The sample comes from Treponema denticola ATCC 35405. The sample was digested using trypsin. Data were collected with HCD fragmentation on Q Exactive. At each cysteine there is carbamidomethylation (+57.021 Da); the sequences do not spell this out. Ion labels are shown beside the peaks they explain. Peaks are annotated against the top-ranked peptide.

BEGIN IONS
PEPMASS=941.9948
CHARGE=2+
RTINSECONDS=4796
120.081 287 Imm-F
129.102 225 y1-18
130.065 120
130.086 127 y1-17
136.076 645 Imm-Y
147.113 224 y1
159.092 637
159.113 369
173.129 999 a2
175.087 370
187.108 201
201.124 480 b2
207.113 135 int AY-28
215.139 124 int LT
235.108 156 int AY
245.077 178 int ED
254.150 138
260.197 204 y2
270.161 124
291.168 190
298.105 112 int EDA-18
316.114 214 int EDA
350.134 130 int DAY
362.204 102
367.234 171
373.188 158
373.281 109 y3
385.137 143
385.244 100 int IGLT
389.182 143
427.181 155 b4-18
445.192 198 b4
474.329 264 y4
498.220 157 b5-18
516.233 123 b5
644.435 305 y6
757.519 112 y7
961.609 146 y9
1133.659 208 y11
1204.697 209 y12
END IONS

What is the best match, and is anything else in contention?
{"SIEDAYAGDGFIGLTLLK": 0.99}

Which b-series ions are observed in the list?
b2, b4 and b5.

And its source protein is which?
Lon protease (lon, Q73PX5), residues 46 to 63.

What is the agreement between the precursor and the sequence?
The calculated m/z is 941.9935, so the error is +1.4 ppm.